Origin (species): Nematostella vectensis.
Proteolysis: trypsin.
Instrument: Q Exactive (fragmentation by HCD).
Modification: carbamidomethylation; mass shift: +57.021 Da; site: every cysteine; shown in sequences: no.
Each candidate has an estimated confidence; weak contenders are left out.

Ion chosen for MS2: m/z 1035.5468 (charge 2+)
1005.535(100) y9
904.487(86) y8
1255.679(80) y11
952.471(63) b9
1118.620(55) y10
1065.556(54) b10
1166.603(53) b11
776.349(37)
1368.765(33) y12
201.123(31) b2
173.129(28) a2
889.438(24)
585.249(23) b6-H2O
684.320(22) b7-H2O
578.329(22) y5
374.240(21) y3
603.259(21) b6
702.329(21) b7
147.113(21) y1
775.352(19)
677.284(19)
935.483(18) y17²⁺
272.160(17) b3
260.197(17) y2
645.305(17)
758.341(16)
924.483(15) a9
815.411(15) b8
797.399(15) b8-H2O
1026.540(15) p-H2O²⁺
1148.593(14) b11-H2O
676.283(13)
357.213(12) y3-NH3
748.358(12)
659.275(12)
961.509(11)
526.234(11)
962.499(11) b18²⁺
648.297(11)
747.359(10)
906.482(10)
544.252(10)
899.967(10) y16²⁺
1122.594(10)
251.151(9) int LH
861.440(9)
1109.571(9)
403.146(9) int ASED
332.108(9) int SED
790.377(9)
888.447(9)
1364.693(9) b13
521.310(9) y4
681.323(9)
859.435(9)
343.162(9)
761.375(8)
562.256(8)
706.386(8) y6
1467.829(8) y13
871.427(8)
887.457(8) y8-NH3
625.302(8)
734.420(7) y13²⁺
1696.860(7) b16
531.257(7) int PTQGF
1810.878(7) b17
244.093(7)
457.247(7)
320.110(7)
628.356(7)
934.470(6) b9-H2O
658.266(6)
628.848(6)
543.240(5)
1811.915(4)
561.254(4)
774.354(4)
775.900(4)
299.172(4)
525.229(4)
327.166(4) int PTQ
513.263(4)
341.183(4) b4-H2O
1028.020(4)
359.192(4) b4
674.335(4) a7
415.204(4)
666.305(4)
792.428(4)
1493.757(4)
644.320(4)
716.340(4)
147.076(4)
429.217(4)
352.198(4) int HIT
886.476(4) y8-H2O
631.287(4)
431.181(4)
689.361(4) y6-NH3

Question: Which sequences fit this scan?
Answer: SLASEDVLHITPTQGFNIK (prob. 0.99)

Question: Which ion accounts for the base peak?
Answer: The ion at m/z 1005.535 is y9, corresponding to the last 9 residues (TPTQGFNIK), charge 1+.

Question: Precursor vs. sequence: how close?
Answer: Calculated m/z 1035.5469 implies an error of -0.1 ppm.